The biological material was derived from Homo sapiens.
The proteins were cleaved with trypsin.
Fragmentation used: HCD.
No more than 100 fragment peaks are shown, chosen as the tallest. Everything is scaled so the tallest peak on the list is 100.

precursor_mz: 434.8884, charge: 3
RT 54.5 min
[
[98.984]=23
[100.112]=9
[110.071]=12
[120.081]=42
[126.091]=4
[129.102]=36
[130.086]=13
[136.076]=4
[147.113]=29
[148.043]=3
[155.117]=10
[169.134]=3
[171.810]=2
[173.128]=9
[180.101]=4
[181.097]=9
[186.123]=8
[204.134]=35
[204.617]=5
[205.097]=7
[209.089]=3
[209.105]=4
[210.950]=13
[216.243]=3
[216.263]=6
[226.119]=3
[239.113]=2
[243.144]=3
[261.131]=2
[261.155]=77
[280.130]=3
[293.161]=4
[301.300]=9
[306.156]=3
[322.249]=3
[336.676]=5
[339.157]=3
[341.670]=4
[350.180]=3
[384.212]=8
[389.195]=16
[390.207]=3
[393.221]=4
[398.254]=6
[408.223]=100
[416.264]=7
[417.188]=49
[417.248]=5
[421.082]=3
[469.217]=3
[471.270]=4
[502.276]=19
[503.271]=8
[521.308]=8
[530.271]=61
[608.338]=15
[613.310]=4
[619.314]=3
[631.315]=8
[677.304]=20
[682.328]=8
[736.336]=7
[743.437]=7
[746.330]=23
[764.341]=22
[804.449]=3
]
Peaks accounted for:
147.11: y1 +K
204.13: y2 +G
261.16: y3 +G
408.22: y4 +F
204.62: y4^2
521.31: y5 +L
608.34: y6 +S
129.10: y1-18
130.09: y1-17
186.12: y2-18
243.14: y3-18
209.09: b2-18
280.13: b3-18
417.19: b4-18
530.27: b5-18
631.32: b6-64
677.30: b6-18
339.16: b6-18^2
764.34: b7-18
205.10: internal FG
209.11: internal AH
306.16: internal PAH
110.07: Imm-H
120.08: Imm-F
Ranked matches: {"EPAHLM(ox)SLFGGK": 0.99}
PTMs: oxidation on M6
Chemical formula: C58H91N15O17S
Theoretical neutral mass: 1301.6438 Da
Error: -0.3 ppm
Neutral mass: 1301.643 Da